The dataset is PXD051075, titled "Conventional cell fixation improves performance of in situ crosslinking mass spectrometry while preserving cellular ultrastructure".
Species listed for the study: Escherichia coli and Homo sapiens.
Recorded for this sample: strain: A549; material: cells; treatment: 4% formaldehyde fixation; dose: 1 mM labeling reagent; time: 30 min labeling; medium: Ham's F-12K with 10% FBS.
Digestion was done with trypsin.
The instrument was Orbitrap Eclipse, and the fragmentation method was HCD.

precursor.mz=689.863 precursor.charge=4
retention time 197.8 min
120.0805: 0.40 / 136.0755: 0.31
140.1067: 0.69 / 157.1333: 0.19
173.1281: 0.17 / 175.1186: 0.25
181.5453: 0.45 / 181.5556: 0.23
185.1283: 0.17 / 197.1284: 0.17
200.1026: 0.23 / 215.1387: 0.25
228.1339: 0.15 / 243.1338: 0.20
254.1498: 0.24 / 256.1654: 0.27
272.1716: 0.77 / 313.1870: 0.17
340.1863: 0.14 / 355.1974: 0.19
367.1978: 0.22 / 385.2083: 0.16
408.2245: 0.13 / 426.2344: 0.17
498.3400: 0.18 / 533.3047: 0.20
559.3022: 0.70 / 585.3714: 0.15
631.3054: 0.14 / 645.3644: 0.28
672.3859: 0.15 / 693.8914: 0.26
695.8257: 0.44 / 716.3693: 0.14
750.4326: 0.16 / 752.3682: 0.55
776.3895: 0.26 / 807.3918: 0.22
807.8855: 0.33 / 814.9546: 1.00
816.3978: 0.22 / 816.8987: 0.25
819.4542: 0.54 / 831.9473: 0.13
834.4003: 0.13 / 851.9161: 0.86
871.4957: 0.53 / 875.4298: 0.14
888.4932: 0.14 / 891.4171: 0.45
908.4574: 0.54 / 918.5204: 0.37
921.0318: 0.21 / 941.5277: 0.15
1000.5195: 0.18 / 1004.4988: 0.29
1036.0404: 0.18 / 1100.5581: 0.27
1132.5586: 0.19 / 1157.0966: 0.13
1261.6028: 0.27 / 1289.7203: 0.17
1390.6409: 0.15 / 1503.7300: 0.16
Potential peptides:
#1 ASITALEAK[+56.0262]IAQLEEQLDNETKER - fairly confident, 90%
Formula: C117H198N32O44
Share of listed intensity explained: 43%
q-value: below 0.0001
Source protein: Myosin-9 (MYH9, P35579)
Position in protein: 1807-1830
Taxon: Homo sapiens
Fragment assignments:
175.1186: y1
254.1498: b3-H2O
313.1870: IAQ internal
355.1974: b4-H2O
367.1978: EAK[+56.0262]-H2O internal
385.2083: EAK[+56.0262] internal
426.2344: b5-H2O
533.3047: y4
631.3054: y10^2+
695.8257: y11^2+
752.3682: y12^2+
776.3895: y6
807.3918: y13-H2O^2+
807.8855: y13-NH3^2+
816.3978: y13^2+
816.8987: y13^2+ iso1
851.9161: y14^2+
891.4171: y7
908.4574: y15^2+
941.5277: b9
1000.5195: y16^2+
1004.4988: y8
1036.0404: y17^2+
1100.5581: y18^2+
1132.5586: y9
1157.0966: y19^2+
1261.6028: y10
1390.6409: y11
1503.7300: y12